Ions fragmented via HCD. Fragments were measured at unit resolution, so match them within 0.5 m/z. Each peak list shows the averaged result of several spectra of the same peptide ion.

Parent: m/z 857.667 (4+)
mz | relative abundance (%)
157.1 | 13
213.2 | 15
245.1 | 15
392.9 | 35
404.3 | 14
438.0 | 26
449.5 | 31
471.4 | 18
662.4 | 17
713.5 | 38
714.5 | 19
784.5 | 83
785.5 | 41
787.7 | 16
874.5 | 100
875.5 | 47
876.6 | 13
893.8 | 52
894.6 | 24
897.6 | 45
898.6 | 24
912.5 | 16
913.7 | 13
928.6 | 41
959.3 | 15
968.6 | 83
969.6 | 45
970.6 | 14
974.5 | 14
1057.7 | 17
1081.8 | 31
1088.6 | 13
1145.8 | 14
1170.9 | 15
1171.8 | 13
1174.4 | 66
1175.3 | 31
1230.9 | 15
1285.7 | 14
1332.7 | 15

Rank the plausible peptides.
HYGILEALALGEDEMPDIKDETLPDEEGLSK
Reliability: high

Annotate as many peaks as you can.
ion	m/z
y4	404.3
y6	662.4
y8	874.5
y8++	438.0
y10	1088.6
y12	1332.7
y14++	787.7
y16++	893.8
y17++	959.3
y20++	1145.8
y21++	1174.4
y22++	1230.9
b4	471.4
b6	713.5
b7	784.5
b7++	392.9
b8	897.6
b8++	449.5
b9	968.6
b10	1081.8
b21++	1170.9
b6 iso1	714.5
b7 iso1	785.5
y8 iso1	875.5
b8 iso1	898.6
b9 iso1	969.6

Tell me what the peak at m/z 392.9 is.
Peak at m/z 392.9, assigned b7++: the first 7 residues (HYGILEA), charge 2+.

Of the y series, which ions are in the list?
y4, y6, y8, y10, y12, y14, y16, y17, y20, y21 and y22.

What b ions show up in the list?
b4, b6, b7, b8, b9, b10 and b21.